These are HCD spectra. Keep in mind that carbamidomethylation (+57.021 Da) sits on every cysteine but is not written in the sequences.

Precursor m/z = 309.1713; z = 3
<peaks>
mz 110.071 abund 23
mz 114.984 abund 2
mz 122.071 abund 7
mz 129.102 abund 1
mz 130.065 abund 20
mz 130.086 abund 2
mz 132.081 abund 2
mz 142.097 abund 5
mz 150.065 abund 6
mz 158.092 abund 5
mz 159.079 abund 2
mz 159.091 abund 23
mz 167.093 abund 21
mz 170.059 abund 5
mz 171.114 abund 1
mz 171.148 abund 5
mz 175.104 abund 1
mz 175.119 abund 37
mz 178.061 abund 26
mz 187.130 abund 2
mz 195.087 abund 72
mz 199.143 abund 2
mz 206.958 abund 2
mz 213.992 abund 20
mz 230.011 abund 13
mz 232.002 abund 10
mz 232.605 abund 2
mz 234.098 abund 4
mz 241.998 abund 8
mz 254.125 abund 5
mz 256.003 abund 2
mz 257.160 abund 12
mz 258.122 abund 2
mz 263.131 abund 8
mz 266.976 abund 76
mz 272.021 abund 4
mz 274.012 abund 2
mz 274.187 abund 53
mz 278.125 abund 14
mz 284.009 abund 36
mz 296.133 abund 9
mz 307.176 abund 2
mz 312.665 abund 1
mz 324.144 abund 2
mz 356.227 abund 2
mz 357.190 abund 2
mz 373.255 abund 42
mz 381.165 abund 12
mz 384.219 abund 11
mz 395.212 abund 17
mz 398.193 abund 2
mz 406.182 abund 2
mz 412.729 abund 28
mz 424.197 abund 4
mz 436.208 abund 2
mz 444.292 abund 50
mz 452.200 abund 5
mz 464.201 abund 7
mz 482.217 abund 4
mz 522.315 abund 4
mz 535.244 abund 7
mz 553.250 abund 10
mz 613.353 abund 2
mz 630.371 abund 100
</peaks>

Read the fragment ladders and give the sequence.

Precursor record: m/z 309.1713 | charge 3+ | neutral mass 924.492 Da.

Start at 19.018 (water plus a proton) and follow the y series from the C-terminus:
y1 175.119: +156.101 = R
y2 274.187: +99.068 = V
y3 373.255: +99.068 = V
y4 444.292: +71.037 = A
y5 630.371: +186.079 = W
From the final y ion to the whole peptide (MH+): 295.13 = a stretch of undetermined residues

From a start of one proton (1.007), the b ions read from the N-terminal end:
b? 296.133: +295.126 = a stretch of undetermined residues
b? 482.217: +186.084 = W
b? 553.250: +71.033 = A
Difference between MH+ less water and the last b ion: 354.24 = a stretch of undetermined residues

Putting the steps together: [295.126]WAVVR. This is not a full sequence.

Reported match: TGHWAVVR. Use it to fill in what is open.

295.126 Da is TGH, whose residues add up to 295.128.
The peptide's calculated mass is 924.493 Da.

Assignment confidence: 99%
Identified fragments: immonium H at 110.071, y1-17 at 158.092, immonium W at 159.091, internal-GH-28 at 167.093, internal-AV at 171.114, internal-VV-28 at 171.148, y1 at 175.119, y3^2+ at 187.130, internal-GH at 195.087, internal-VV at 199.143, b4-18^2+ at 232.605, y2-17 at 257.160, internal-WA at 258.122, y2 at 274.187, b3-18 at 278.125, b3 at 296.133, y5-17^2+ at 307.176, internal-HW at 324.144, y3-17 at 356.227, internal-WAV at 357.190, y3 at 373.255, internal-GHW at 381.165, y6^2+ at 384.219, y7^2+ at 412.729, y4 at 444.292, internal-GHWA at 452.200, b4-18 at 464.201, b4 at 482.217, b5-18 at 535.244, b5 at 553.250, y5 at 630.371